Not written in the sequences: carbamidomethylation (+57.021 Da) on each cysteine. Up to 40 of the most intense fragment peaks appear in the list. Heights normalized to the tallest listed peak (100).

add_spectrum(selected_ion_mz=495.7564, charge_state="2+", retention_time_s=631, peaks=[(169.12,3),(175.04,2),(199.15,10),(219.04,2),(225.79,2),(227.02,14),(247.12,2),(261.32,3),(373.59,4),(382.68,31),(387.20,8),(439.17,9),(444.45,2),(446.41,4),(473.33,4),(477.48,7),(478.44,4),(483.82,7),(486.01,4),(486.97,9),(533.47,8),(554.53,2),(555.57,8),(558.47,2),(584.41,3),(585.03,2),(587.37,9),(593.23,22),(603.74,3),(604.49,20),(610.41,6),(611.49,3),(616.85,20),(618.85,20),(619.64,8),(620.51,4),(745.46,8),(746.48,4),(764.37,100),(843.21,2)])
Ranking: {"LICASNANK": "99%"}
Theoretical neutral mass: 989.4964 Da
Precursor mass error: +1.8 ppm
Share of listed intensity explained: 58%
Organism: Acetobacterium wieringae
Observed mass: 989.498 Da
Peak labels:
| m/z | ion |
|---|---|
| 261.32 | y2 |
| 446.41 | y4 |
| 533.47 | y5 |
| 604.49 | y6 |
| 764.37 | y7 |
| 382.68 | y7(2+) |
| 439.17 | y8(2+) |
| 227.02 | b2 |
| 387.20 | b3 |
| 587.37 | y6-NH3 |
| 199.15 | a2 |
| 486.97 | parent-H2O(2+) |

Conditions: The study covers Acetobacterium wieringae and Anaerotignum neopropionicum DSM 3847. The digesting enzyme was trypsin. Instrument: LTQ Orbitrap; fragmentation: CID. MS2 resolution: low (0.5 m/z tolerance).